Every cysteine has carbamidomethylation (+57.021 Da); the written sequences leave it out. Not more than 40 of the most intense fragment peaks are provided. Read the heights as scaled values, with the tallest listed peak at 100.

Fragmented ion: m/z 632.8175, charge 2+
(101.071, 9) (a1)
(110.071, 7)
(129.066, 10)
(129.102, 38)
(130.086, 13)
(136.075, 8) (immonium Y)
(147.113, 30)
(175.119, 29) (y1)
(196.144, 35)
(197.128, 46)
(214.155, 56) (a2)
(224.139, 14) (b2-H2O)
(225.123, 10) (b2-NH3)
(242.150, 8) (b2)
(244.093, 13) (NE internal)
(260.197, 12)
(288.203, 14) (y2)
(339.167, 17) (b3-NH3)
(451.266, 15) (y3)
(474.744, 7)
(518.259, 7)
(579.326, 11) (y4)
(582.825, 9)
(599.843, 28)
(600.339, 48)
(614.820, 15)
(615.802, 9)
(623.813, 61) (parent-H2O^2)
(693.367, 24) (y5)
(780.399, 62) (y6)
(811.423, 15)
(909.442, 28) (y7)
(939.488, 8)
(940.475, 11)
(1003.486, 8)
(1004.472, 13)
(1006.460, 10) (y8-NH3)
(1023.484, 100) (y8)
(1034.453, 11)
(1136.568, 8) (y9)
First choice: QINESNQYIR
Conf.: 0.99
PTMs: none | Formula: C53H85N17O19 | Theoretical neutral mass: 1263.6208 Da | Precursor error: -0.3 ppm | Explained intensity: 57% | Bonds covered: 9 of 9 | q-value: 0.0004 | Neutral mass: 1263.620 Da | Specificity: one end was not made by the enzyme

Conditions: organism=Prevotella intermedia ATCC 25611 = DSM 20706. Sample conditions: strain: ATCC 25611; medium: brain-heart infusion and tryptic soy broth with hemin, vitamin K and cysteine; time: 24 h growth. Proteins were subjected to digestion with trypsin. The measurements were made on Orbitrap Fusion Lumos.